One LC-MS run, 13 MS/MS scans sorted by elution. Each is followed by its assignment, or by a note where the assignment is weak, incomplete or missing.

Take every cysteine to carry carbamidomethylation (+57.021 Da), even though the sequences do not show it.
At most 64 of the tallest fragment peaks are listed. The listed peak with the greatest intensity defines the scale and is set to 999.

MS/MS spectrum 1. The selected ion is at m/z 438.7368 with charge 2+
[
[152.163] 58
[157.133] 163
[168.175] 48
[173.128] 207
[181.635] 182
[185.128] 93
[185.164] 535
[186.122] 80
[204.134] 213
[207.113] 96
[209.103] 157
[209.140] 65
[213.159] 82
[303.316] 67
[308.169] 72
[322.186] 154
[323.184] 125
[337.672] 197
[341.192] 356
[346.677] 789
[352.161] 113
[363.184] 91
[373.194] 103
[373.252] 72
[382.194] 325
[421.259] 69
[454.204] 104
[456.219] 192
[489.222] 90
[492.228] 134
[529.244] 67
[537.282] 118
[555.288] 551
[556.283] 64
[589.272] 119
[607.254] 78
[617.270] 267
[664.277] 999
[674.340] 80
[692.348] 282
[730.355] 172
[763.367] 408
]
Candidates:
  IAHVDHGK (very high, 99%)
Molecular formula: C38H61N13O11
Error: -2.6 ppm
Interpreted peaks:
| m/z | ion |
|---|---|
| 204.134 | y2 |
| 341.192 | y3 |
| 456.219 | y4 |
| 555.288 | y5 |
| 692.348 | y6 |
| 346.677 | y6²⁺ |
| 382.194 | y7²⁺ |
| 185.128 | b2 |
| 322.186 | b3 |
| 421.259 | b4 |
| 730.355 | b7 |
| 186.122 | y2-H2O |
| 323.184 | y3-H2O |
| 537.282 | y5-H2O |
| 674.340 | y6-H2O |
| 337.672 | y6-H2O²⁺ |
| 373.194 | y7-H2O²⁺ |
| 157.133 | a2 |
| 209.103 | internal AH |
| 308.169 | internal AHV |
| 352.161 | internal HVD |
| 489.222 | internal HVDH |

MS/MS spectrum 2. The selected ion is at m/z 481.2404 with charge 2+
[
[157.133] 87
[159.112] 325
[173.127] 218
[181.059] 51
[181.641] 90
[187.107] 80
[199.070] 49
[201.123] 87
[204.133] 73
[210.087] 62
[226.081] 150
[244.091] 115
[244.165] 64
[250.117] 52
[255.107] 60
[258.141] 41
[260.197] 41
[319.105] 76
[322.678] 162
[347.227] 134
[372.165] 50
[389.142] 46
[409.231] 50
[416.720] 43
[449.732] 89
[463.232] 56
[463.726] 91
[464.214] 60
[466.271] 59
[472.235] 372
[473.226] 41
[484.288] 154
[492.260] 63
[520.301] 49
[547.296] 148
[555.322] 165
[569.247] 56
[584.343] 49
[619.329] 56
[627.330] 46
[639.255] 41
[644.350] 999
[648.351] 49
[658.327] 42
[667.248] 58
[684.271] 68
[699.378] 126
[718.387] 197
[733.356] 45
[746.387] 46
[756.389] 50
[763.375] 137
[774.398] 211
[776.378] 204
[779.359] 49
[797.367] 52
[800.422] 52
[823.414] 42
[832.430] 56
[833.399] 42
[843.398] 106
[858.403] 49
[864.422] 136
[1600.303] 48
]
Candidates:
  ENYAHSLK (very high, 99%)
Molecular formula: C42H64N12O14
Error: -0.3 ppm
Interpreted peaks:
| m/z | ion |
|---|---|
| 260.197 | y2 |
| 347.227 | y3 |
| 484.288 | y4 |
| 555.322 | y5 |
| 718.387 | y6 |
| 832.430 | y7 |
| 416.720 | y7²⁺ |
| 244.091 | b2 |
| 466.271 | y4-H2O |
| 226.081 | b2-H2O |
| 389.142 | b3-H2O |
| 684.271 | b6-H2O |
| 797.367 | b7-H2O |
| 472.235 | prec-H2O²⁺ |
| 372.165 | internal YAH |

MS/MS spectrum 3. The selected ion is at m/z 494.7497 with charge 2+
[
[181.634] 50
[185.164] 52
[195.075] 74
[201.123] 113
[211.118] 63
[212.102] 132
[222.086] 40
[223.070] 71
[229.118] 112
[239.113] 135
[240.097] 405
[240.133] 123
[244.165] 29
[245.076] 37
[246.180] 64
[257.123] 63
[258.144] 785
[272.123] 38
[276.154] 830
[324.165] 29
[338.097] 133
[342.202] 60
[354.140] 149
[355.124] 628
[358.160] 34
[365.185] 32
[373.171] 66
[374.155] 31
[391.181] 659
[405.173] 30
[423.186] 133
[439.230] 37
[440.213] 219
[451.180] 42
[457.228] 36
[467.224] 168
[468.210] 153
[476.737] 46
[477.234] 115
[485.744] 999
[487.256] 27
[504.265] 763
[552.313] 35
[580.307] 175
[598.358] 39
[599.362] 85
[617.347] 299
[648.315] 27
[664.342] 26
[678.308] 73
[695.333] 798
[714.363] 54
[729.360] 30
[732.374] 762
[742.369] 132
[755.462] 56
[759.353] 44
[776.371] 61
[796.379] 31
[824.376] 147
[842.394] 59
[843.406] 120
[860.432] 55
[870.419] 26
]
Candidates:
  QQDLLDEK (very high, 99%)
Molecular formula: C41H69N11O17
Error: -2.5 ppm
Interpreted peaks:
| m/z | ion |
|---|---|
| 276.154 | y2 |
| 391.181 | y3 |
| 504.265 | y4 |
| 617.347 | y5 |
| 732.374 | y6 |
| 860.432 | y7 |
| 257.123 | b2 |
| 258.144 | y2-H2O |
| 373.171 | y3-H2O |
| 374.155 | y3-NH3 |
| 714.363 | y6-H2O |
| 843.406 | y7-NH3 |
| 239.113 | b2-H2O |
| 240.097 | b2-NH3 |
| 354.140 | b3-H2O |
| 355.124 | b3-NH3 |
| 467.224 | b4-H2O |
| 468.210 | b4-NH3 |
| 580.307 | b5-H2O |
| 695.333 | b6-H2O |
| 824.376 | b7-H2O |
| 485.744 | prec-H2O²⁺ |
| 201.123 | internal DL-CO |
| 229.118 | internal DL |
| 245.076 | internal DE |
| 342.202 | internal DLL |
| 358.160 | internal LDE |
| 457.228 | internal DLLD |

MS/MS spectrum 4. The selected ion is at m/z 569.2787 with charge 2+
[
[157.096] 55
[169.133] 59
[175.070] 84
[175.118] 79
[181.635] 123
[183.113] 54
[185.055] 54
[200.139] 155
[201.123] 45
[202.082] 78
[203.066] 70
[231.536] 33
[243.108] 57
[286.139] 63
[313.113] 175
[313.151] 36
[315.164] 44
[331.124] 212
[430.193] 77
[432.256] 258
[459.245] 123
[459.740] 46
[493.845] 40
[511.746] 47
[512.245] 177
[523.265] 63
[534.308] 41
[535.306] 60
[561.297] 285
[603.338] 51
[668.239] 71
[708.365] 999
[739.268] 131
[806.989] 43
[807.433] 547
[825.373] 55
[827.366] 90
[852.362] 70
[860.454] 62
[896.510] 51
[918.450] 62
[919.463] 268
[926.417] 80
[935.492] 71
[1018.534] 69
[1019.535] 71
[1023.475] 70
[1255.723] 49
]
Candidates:
  DSQVFEGTVR (very high, 99%)
Molecular formula: C48H76N14O18
Error: -2.9 ppm
Interpreted peaks:
| m/z | ion |
|---|---|
| 175.118 | y1 |
| 432.256 | y4 |
| 561.297 | y5 |
| 708.365 | y6 |
| 807.433 | y7 |
| 935.492 | y8 |
| 203.066 | b2 |
| 331.124 | b3 |
| 430.193 | b4 |
| 459.245 | y8-H2O²⁺ |
| 459.740 | y8-NH3²⁺ |
| 185.055 | b2-H2O |
| 313.113 | b3-H2O |
| 175.070 | a2 |
| 183.113 | internal TV-H2O |
| 201.123 | internal TV |
| 315.164 | internal SQV |

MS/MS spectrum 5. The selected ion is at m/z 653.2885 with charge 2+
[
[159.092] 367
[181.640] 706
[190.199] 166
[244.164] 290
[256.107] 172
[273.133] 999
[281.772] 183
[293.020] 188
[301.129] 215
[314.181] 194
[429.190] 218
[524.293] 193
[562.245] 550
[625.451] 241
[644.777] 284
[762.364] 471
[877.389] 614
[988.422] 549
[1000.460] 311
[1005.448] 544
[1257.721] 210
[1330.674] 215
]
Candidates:
  NWQDSIGEDGGK (high, 90%)
Molecular formula: C54H80N16O22
Error: -0.7 ppm
Interpreted peaks:
| m/z | ion |
|---|---|
| 562.245 | y6 |
| 762.364 | y8 |
| 877.389 | y9 |
| 1005.448 | y10 |
| 301.129 | b2 |
| 429.190 | b3 |
| 988.422 | y10-NH3 |
| 273.133 | a2 |
| 644.777 | prec-NH3²⁺ |
| 159.092 | imm W |

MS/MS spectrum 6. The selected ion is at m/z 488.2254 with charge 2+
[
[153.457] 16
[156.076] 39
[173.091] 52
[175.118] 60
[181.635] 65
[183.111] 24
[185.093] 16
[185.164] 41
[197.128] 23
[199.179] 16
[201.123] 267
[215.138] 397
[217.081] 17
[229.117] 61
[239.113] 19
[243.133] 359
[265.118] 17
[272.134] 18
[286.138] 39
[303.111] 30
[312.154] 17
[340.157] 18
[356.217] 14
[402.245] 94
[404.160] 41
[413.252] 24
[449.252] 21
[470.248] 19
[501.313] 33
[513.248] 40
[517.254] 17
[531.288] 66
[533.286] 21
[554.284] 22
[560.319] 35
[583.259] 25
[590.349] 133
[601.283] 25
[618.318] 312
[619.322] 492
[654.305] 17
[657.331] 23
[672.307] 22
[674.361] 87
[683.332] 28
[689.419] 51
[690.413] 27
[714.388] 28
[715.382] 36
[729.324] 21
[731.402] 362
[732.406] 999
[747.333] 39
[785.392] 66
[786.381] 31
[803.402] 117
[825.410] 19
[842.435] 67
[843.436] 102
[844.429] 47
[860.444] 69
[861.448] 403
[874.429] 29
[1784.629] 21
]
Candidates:
  DLETLTM[Oxidation]H (moderate, 65%)
  none of these (very low, 35%)
Interpreted peaks:
| m/z | ion |
|---|---|
| 156.076 | y1 |
| 303.111 | y2 |
| 404.160 | y3 |
| 747.333 | y6 |
| 229.117 | b2 |
| 239.113 | y2-CH4SO |
| 683.332 | y6-CH4SO |
| 729.324 | y6-H2O |
| 554.284 | b5-H2O |
| 201.123 | a2 |

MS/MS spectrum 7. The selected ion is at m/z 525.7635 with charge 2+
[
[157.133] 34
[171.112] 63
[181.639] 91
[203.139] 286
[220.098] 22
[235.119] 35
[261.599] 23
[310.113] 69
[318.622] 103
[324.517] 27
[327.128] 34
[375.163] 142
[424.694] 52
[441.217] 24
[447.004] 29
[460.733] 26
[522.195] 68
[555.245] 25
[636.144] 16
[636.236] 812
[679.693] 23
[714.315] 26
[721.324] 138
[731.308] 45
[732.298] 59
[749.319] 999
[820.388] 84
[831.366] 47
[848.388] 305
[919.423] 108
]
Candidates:
  HGDPDNIVAL (very high, 99%)
Molecular formula: C45H71N13O16
Error: -1.6 ppm
Interpreted peaks:
| m/z | ion |
|---|---|
| 203.139 | y2 |
| 310.113 | b3 |
| 522.195 | b5 |
| 261.599 | b5²⁺ |
| 636.236 | b6 |
| 318.622 | b6²⁺ |
| 749.319 | b7 |
| 375.163 | b7²⁺ |
| 848.388 | b8 |
| 424.694 | b8²⁺ |
| 919.423 | b9 |
| 731.308 | b7-H2O |
| 732.298 | b7-NH3 |
| 831.366 | b8-NH3 |
| 721.324 | a7 |
| 820.388 | a8 |
| 171.112 | internal VA |
| 327.128 | internal PDN |

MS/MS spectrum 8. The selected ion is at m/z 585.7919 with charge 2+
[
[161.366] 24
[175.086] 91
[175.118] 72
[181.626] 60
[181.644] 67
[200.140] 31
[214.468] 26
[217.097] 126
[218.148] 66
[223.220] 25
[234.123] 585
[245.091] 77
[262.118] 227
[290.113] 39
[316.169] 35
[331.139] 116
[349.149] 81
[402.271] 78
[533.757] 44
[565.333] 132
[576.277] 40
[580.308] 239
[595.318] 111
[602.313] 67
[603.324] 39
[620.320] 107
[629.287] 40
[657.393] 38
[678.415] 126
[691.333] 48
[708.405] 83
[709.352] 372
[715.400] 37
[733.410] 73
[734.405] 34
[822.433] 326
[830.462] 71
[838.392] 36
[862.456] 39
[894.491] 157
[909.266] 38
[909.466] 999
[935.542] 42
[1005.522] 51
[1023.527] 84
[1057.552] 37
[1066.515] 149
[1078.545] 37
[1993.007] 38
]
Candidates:
  NFSIEYLER (very high, 99%)
Molecular formula: C53H79N13O17
Error: -2.1 ppm
Interpreted peaks:
| m/z | ion |
|---|---|
| 175.118 | y1 |
| 580.308 | y4 |
| 709.352 | y5 |
| 822.433 | y6 |
| 909.466 | y7 |
| 262.118 | b2 |
| 349.149 | b3 |
| 691.333 | y5-H2O |
| 245.091 | b2-NH3 |
| 331.139 | b3-H2O |
| 234.123 | a2 |

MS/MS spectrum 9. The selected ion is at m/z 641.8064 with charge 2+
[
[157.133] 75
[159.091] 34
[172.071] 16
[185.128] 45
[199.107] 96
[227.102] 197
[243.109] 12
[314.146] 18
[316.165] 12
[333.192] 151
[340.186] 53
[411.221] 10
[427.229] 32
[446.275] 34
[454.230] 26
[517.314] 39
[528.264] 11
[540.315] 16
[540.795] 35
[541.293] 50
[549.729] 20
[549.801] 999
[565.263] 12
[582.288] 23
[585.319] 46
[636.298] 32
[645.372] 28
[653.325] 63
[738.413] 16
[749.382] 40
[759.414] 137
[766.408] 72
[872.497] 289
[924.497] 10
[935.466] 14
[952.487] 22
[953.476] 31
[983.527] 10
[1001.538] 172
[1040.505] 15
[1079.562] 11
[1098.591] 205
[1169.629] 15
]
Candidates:
  GNASWGELFSSK (low, 50%)
  none of these (low, 50%)
Interpreted peaks:
| m/z | ion |
|---|---|
| 953.476 | y8 |
| 1040.505 | y9 |
| 172.071 | b2 |
| 243.109 | b3 |
| 749.382 | y7-H2O |
| 935.466 | y8-H2O |
| 159.091 | imm W |

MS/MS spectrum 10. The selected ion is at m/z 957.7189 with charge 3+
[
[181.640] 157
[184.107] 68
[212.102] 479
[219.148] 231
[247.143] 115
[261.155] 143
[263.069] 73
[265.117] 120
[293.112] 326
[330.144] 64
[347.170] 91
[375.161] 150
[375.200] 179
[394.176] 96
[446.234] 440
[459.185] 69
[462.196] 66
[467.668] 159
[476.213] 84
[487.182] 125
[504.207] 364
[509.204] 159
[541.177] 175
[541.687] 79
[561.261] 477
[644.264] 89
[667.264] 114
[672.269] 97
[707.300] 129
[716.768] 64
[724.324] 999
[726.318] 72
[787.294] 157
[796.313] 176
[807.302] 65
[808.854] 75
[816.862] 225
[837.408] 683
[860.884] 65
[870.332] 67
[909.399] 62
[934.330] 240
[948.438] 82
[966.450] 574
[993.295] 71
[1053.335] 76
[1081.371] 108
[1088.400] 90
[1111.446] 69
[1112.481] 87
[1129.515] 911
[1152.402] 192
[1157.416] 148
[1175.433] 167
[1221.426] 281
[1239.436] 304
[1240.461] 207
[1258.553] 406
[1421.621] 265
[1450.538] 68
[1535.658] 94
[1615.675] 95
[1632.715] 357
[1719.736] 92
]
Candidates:
  VFM[Oxidation]DYDMM[Dioxidation]ASPNYEYEIYDANNK (low, 55%)
  VFM[Oxidation]DYDM[Dioxidation]MASPNYEYEIYDANNK (very low, 35%)
Interpreted peaks, assuming the first:
| m/z | ion |
|---|---|
| 261.155 | y2 |
| 375.200 | y3 |
| 446.234 | y4 |
| 561.261 | y5 |
| 724.324 | y6 |
| 837.408 | y7 |
| 966.450 | y8 |
| 1129.515 | y9 |
| 1258.553 | y10 |
| 1421.621 | y11 |
| 1535.658 | y12 |
| 1632.715 | y13 |
| 816.862 | y13²⁺ |
| 1719.736 | y14 |
| 247.143 | b2 |
| 394.176 | b3 |
| 509.204 | b4 |
| 672.269 | b5 |
| 787.294 | b6 |
| 1081.371 | b8 |
| 1152.402 | b9 |
| 1239.436 | b10 |
| 1450.538 | b12 |
| 707.300 | y6-NH3 |
| 948.438 | y8-H2O |
| 1112.481 | y9-NH3 |
| 1615.675 | y13-NH3 |
| 1088.400 | b9-CH4SO |
| 1175.433 | b10-CH4SO |
| 1221.426 | b10-H2O |
| 219.148 | a2 |
| 184.107 | internal PN-CO |
| 212.102 | internal PN |
| 263.069 | internal M[Oxidation]D |
| 265.117 | internal YE-CO |
| 293.112 | internal YE |
| 462.196 | internal SPNY |
| 504.207 | internal PNYE |
| 796.313 | internal PNYEYE |

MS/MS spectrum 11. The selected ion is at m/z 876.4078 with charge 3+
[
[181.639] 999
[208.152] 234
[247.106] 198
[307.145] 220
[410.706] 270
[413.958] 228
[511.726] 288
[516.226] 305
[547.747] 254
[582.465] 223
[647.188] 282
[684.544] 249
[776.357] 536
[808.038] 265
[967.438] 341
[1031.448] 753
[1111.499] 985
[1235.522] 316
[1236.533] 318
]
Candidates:
  REFDEVYTAPALGFPNAM[Oxidation]EYYK (low, 60%)
  none of these (low, 40%)
Interpreted peaks:
| m/z | ion |
|---|---|
| 1031.448 | y8 |
| 516.226 | y8²⁺ |
| 1235.522 | y10 |
| 776.357 | b6 |
| 1111.499 | b9 |
| 967.438 | y17-NH3²⁺ |
| 511.726 | b8-H2O²⁺ |
| 547.747 | b9-NH3²⁺ |
| 1236.533 | y10 isotope |

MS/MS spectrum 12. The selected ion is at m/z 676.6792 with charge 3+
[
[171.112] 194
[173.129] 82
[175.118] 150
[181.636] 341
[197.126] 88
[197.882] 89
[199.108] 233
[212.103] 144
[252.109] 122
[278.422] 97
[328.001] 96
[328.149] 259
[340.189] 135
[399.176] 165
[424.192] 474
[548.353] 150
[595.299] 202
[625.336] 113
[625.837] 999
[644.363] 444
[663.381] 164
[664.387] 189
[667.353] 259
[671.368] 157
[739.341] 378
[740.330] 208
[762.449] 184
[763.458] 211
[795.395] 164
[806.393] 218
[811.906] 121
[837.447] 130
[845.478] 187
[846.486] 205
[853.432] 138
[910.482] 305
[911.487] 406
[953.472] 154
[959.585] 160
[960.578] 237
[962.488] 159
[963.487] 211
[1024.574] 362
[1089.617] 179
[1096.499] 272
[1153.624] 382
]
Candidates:
  NHFPVPNVGITLSLDPNGH (high, 90%)
Molecular formula: C91H138N26O27
Error: -3.3 ppm
Interpreted peaks:
| m/z | ion |
|---|---|
| 424.192 | y4 |
| 739.341 | y7 |
| 953.472 | y9 |
| 252.109 | b2 |
| 399.176 | b3 |
| 595.299 | b5 |
| 806.393 | b7 |
| 962.488 | b9 |

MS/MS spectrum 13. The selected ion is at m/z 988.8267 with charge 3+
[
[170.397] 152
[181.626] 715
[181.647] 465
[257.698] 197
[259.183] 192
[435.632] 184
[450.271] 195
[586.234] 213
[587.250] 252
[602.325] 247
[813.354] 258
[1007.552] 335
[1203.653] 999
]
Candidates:
  SSSPTYPEEETVQVNLPVSLEDLFVGK (low, 60%)
  none of these (low, 40%)
Interpreted peaks:
| m/z | ion |
|---|---|
| 450.271 | y4 |
| 1007.552 | y9 |
| 1203.653 | y11 |
| 602.325 | y11²⁺ |
| 586.234 | internal PEEET |

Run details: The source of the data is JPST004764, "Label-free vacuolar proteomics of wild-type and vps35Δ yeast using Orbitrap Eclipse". Organism(s): Saccharomyces cerevisiae. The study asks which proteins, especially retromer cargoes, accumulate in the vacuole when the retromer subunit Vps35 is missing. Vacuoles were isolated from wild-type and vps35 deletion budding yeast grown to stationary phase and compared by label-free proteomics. Vacuole isolation from stationary-phase cells; digestion with the Preomics iST kit; label-free DDA on an Orbitrap Eclipse with FAIMS (-45/-65 V); Proteome Discoverer search against UniProt yeast, 1% FDR. The sample: strain: BY4741; material: isolated vacuoles; genotype: wild type; time: stationary phase. Digestion of the proteins employed trypsin. MS instrument: Orbitrap Eclipse | fragmentation: HCD.